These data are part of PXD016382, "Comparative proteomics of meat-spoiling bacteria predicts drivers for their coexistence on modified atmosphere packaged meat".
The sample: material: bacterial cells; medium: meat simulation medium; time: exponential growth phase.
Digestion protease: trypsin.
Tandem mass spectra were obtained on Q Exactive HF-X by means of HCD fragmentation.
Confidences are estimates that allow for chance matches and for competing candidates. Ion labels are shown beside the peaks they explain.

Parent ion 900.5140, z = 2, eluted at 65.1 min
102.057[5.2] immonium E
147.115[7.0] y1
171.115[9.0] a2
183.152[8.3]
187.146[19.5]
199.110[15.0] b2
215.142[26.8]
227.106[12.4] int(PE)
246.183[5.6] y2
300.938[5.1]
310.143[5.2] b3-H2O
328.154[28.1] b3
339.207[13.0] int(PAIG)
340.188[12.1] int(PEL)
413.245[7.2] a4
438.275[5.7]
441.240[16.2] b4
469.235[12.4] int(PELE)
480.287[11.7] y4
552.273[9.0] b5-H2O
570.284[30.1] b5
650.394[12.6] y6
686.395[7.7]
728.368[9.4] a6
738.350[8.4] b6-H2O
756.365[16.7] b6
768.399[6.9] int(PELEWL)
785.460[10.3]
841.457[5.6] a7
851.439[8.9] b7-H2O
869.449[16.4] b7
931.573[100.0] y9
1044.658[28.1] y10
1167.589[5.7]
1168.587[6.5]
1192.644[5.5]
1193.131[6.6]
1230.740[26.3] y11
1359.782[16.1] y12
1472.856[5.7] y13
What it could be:
#1 TPELEWLPAIGIYAVK: 0.99
Theoretical neutral mass: 1798.9869 Da | Error: +14.7 ppm | Matched intensity: 81% | Backbone bonds with an ion: 10 of 15 | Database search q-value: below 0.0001 | Source protein: Riboflavin biosynthesis protein (ribF, A0AB35FX49) | Measured neutral mass: 1799.013 Da | Residues the ladder does not order: T1-P2, P8-I10, G11-I12, Y13-A14